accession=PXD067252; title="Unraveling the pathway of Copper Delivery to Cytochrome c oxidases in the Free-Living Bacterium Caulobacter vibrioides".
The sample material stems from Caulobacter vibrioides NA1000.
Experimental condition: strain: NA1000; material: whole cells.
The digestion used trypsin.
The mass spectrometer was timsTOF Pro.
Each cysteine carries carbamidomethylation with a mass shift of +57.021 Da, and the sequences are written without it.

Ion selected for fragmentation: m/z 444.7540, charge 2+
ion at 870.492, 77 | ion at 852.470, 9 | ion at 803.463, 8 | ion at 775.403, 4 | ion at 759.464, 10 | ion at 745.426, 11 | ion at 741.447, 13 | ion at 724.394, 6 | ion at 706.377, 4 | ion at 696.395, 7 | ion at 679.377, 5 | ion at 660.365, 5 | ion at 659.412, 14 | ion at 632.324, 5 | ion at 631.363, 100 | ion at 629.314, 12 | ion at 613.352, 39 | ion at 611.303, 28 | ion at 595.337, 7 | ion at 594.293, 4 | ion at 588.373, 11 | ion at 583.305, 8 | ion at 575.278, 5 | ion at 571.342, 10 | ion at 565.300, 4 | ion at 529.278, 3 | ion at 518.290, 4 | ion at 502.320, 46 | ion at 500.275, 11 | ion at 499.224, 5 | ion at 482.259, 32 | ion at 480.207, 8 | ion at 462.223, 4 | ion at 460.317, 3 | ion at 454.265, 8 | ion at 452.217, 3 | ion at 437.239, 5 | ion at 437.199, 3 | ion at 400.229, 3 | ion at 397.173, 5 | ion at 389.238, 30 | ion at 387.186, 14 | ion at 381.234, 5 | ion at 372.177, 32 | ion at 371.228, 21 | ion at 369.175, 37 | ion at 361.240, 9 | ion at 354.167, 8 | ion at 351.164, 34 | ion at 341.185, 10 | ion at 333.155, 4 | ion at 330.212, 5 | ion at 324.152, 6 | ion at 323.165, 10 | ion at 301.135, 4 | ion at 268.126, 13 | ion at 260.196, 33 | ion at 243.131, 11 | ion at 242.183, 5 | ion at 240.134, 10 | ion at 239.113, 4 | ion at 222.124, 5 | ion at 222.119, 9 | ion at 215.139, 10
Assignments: 215.139 int. EL-CO, 240.134 b2-H2O, 243.131 int. EL, 260.196 y2, 354.167 int. ELE-H2O, 369.175 b3-H2O, 371.228 y3-H2O, 372.177 int. ELE, 387.186 b3, 389.238 y3, 482.259 b4-H2O, 500.275 b4, 502.320 y4, 611.303 b5-H2O, 613.352 y5-H2O, 629.314 b5, 631.363 y5, 724.394 b6-H2O, 741.447 y6-H2O, 759.464 y6
Peptide: EKELELK
Assignment confidence: confident, 99%
Molecular formula: C39H69N9O14 | Theoretical neutral mass: 887.4964 Da | Matched intensity: 57% | Backbone bonds with an ion: 5 of 6 | Taxon: Caulobacter vibrioides